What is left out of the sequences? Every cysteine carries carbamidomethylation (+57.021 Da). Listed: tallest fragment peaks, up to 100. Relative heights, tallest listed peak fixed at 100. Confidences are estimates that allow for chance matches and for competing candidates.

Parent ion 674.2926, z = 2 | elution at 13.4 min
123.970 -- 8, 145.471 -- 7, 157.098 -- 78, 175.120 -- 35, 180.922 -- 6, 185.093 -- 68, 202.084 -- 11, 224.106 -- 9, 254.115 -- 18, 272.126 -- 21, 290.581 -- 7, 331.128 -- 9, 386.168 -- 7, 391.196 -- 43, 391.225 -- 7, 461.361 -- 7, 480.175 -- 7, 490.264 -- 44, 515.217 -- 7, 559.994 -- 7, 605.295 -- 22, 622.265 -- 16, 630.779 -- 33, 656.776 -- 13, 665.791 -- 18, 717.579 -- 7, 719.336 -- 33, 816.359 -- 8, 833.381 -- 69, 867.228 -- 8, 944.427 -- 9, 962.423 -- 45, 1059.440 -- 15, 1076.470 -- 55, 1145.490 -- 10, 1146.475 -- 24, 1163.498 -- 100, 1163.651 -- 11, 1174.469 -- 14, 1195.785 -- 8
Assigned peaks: {"157.098": "a(2)", "175.120": "y(1)", "185.093": "b(2)", "202.084": "internal SN", "254.115": "b(3)-H2O", "272.126": "b(3)", "331.128": "internal SNE", "386.168": "b(4)", "391.196": "y(3)", "490.264": "y(4)", "515.217": "b(5)", "605.295": "y(5)", "622.265": "y(11)-NH3 2+", "630.779": "y(11) 2+", "719.336": "y(6)", "816.359": "y(7)-NH3", "833.381": "y(7)", "962.423": "y(8)", "1059.440": "y(9)-NH3", "1076.470": "y(9)", "1145.490": "y(10)-H2O", "1146.475": "y(10)-NH3", "1163.498": "y(10)"}
What it could be:
- SPSNENNDVSER, secure
Mods: none
Molecular formula: C51H82N18O25
Calculated monoisotopic mass: 1346.5699 Da
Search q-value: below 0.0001
Protein: ubiquitinyl hydrolase 1 (LOC113501340, A0A7E5WC24)
Protein positions: 486-497
Species: Trichoplusia ni

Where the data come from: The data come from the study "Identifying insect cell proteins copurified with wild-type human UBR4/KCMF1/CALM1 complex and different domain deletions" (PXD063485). The sample was prepared from Trichoplusia ni. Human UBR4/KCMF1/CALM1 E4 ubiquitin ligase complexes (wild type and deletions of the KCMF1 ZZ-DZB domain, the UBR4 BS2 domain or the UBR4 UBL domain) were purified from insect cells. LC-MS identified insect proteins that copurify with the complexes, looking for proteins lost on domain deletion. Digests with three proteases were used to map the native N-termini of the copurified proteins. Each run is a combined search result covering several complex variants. Sample details: strain: High Five cells; material: purified recombinant human UBR4/KCMF1/CALM1 complex with copurified insect proteins; extract: HisTrap affinity and size-exclusion purification. Proteolysis: trypsin. Fragmentation: HCD; instrument: Orbitrap Exploris 480.